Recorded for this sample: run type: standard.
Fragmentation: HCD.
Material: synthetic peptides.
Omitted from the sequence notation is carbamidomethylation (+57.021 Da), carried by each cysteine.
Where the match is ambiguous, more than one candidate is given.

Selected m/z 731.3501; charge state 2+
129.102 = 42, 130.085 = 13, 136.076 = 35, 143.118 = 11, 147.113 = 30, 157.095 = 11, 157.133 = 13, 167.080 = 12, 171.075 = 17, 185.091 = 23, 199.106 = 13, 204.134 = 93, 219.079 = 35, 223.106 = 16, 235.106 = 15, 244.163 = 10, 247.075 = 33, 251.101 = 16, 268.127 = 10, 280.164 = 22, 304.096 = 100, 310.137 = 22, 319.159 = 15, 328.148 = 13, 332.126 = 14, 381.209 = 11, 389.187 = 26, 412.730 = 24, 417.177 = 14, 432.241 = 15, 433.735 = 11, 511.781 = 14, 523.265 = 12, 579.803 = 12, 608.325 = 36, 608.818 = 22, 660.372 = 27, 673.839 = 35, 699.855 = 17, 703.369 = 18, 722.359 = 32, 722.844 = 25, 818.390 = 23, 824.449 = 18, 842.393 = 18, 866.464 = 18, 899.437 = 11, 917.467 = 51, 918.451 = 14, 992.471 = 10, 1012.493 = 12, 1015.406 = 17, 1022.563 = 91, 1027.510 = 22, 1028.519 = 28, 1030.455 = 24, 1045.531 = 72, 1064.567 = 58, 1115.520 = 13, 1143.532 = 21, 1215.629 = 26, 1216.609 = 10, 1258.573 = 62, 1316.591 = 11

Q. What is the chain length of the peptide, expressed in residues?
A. Residue count: 13.

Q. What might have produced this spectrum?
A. DMGIQVDRDLDGK (very likely)

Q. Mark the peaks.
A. 129.102 -> y1-H2O, 130.085 -> y1-NH3, 147.113 -> y1, 204.134 -> y2, 219.079 -> a2, 247.075 -> b2, 304.096 -> b3, 319.159 -> y3, 389.187 -> a4, 417.177 -> b4, 432.241 -> y4, 523.265 -> y9++, 579.803 -> y10++, 608.325 -> y11++, 673.839 -> y12++, 703.369 -> y6, 722.359 -> parent-H2O++, 722.844 -> parent-NH3++, 818.390 -> y7, 917.467 -> y8, 1027.510 -> y9-H2O, 1028.519 -> y9-NH3, 1030.455 -> b9, 1045.531 -> y9, 1143.532 -> b10, 1215.629 -> y11, 1258.573 -> b11

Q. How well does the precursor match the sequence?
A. The theoretical value, m/z 731.3537, yields a relative error of -5.0 ppm.